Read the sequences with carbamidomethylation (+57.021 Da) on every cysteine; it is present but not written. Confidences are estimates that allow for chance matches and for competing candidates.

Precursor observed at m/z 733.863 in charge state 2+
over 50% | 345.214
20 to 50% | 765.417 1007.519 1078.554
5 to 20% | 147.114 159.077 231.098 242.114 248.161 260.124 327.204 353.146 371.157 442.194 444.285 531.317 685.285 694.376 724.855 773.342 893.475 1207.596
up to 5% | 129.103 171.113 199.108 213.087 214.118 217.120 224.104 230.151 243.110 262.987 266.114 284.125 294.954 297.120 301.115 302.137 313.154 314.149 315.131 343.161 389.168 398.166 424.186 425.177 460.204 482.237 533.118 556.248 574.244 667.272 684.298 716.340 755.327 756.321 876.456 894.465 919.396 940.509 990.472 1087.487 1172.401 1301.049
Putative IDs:
1. TGTEANQAYSVPTK (0.99)
PTMs: none
Calculated monoisotopic mass: 1465.7049 Da
Matched intensity: 87%
Protein's organism: Homo sapiens
Measured neutral mass: 1465.711 Da
Ions assigned:
129.103 y1-H2O
147.114 y1
159.077 b2
171.113 int. PT-CO
199.108 int. PT
213.087 int. TE-H2O
230.151 y2-H2O
231.098 int. TE
242.114 b3-H2O
243.110 int. NQ
248.161 y2
260.124 b3
284.125 int. TEA-H2O
297.120 int. EAN-H2O
302.137 int. TEA
314.149 int. ANQ
315.131 int. EAN
327.204 y3-H2O
345.214 y3
371.157 b4-H2O
389.168 b4
442.194 b5-H2O
444.285 y4
460.204 b5
531.317 y5
574.244 b6
684.298 b7-H2O
685.285 b7-NH3
694.376 y6
724.855 precursor-H2O(2+)
755.327 b8-H2O
756.321 b8-NH3
765.417 y7
773.342 b8
876.456 y8-NH3
893.475 y8
1007.519 y9
1078.554 y10
1207.596 y11

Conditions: The origin of the sample is Homo sapiens. Fragmentation: HCD.